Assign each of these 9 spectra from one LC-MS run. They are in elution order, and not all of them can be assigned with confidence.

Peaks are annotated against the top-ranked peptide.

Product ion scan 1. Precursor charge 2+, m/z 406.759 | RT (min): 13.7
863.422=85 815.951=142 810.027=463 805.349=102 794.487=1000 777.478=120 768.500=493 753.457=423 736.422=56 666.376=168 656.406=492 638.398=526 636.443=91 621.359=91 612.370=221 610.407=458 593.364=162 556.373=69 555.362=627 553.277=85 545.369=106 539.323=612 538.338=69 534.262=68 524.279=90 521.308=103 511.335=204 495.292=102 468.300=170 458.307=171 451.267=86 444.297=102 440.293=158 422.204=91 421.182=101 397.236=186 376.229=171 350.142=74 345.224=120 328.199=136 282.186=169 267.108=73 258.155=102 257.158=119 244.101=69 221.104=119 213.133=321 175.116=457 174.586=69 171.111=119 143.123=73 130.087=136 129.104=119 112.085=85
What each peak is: y1 175.12, y3 345.22, y4 458.31, y5 555.36, y6 656.41, b2 258.16, b5 539.32, b6 638.40, y2-NH3 257.16, y3-NH3 328.20, y4-H2O 440.29, y5-NH3 538.34, b4-NH3 451.27, a5 511.34, Imm-R-NH3 112.09
Assignment: RTPIAVR [95%]
Mods: none
Order not fixed by the main ion series: none

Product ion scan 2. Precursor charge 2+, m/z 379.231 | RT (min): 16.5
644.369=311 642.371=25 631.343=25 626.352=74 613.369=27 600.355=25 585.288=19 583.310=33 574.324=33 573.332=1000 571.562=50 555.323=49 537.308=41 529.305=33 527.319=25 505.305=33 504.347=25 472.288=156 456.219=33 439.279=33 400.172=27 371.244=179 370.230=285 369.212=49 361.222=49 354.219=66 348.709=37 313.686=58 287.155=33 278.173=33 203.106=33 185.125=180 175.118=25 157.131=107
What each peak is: y1 175.12, y4 472.29, y5 573.33, y6 644.37, y5-H2O 555.32, y6-H2O 626.35, y6-H2O²⁺ 313.69, b4-H2O 369.21, a2 157.13, precursor-H2O²⁺ 370.23
Assignment: LATTPVR [98%]
Mods: none
Order not fixed by the main ion series: T4-V6

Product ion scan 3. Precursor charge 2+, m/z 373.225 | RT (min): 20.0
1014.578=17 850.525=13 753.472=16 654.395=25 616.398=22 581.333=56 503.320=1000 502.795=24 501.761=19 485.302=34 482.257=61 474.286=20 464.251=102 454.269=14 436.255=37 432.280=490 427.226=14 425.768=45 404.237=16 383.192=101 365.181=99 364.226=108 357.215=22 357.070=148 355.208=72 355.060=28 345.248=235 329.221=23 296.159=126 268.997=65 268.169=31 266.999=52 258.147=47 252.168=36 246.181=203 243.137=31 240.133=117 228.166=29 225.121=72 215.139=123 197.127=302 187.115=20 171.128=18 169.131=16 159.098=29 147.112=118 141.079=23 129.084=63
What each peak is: y1 147.11, y2 246.18, y3 345.25, y4 432.28, y5 503.32, y6 616.40, b2 243.14, y5-H2O 485.30, b2-H2O 225.12, b3-H2O 296.16, b4-H2O 383.19, b5-H2O 482.26, b6-H2O 581.33, a2 215.14, precursor-H2O²⁺ 364.23, internal ASVV 357.22
Assignment: EIASVVK [98%]
Mods: none
Order not fixed by the main ion series: none

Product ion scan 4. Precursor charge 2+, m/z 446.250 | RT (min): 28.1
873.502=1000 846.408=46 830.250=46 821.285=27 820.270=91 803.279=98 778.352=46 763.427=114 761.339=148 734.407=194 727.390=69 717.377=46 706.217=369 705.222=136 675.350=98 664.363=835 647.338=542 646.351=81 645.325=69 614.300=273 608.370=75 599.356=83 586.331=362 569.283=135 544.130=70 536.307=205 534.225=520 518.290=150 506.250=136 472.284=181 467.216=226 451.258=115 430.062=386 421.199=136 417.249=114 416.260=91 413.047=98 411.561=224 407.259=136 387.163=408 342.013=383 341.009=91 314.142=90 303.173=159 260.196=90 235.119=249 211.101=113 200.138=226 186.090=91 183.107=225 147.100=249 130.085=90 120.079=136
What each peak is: y2 260.20, y3 407.26, y4 536.31, y5 664.36, y6 763.43, y1-NH3 130.09, y4-H2O 518.29, y5-H2O 646.35, y5-NH3 647.34, b4-H2O 467.22, b5-H2O 614.30, a2 200.14, Imm-F 120.08
Assignment: QVQEFLK [90%]
Mods: none
Order not fixed by the main ion series: L6-K7

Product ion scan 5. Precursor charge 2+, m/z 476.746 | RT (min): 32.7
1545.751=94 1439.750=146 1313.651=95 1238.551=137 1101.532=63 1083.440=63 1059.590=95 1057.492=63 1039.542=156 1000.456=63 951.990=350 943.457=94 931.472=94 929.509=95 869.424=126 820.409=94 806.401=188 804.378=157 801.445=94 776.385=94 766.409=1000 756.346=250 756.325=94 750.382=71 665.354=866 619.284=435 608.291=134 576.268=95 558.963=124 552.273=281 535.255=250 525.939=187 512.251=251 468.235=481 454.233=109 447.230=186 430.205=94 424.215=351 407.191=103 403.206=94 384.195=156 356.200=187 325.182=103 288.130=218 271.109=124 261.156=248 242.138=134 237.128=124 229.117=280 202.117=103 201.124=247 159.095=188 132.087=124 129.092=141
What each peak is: y2 261.16, y3 424.22, y4 552.27, y5 665.35, y6 766.41, b2 288.13, y3-NH3 407.19, y4-NH3 535.26, b4-NH3 512.25, precursor-NH3²⁺ 468.24
Assignment: WTIQYNK [95%]
Mods: none
Order not fixed by the main ion series: N6-K7

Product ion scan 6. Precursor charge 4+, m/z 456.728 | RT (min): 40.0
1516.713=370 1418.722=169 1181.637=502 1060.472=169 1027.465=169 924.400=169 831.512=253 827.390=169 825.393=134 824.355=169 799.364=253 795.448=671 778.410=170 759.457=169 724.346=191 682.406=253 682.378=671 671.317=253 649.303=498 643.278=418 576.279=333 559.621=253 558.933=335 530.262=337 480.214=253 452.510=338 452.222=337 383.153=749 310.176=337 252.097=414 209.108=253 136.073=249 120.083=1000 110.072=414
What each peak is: -
Assignment: unknown

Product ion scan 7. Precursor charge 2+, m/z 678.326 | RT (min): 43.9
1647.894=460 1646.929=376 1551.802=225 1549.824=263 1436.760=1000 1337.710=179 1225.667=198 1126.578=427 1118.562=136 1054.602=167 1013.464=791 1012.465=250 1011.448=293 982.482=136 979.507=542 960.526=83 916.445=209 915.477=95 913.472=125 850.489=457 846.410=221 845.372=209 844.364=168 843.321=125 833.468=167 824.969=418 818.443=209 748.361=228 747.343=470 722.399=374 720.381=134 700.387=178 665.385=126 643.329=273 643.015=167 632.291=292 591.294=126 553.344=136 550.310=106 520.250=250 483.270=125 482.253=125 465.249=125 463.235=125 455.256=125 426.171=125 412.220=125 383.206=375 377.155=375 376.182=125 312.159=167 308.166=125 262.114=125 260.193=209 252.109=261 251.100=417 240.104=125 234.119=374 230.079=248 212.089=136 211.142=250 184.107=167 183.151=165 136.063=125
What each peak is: y2 260.19, y5 665.39, y6 722.40, y8 979.51, y9 1126.58, b2 230.08
Assignment: NDFEQGELYLK [65%]

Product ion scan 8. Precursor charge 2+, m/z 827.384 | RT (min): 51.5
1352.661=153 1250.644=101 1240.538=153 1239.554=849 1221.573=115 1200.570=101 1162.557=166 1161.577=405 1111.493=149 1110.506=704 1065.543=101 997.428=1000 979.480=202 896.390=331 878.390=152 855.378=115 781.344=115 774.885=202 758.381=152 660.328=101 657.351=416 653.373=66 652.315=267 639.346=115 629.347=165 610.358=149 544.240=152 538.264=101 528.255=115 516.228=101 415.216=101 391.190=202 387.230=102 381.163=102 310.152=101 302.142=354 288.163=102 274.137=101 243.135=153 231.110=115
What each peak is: -
Assignment: not identified

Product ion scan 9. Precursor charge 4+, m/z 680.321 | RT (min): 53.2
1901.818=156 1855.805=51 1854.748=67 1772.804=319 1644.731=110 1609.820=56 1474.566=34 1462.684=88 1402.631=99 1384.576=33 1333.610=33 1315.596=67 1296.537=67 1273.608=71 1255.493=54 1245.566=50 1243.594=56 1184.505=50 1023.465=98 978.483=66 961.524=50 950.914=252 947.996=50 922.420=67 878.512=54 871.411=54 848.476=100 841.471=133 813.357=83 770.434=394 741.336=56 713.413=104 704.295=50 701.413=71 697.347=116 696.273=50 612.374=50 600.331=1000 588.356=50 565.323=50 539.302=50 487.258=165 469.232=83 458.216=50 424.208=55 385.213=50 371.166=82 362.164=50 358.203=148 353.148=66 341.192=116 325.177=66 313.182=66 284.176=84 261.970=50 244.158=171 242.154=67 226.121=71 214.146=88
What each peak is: -
Assignment: unknown

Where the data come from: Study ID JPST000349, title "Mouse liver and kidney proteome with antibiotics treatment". Species sampled: Mus musculus. Proteins were cut into peptides with trypsin. Recorded on TripleTOF 5600.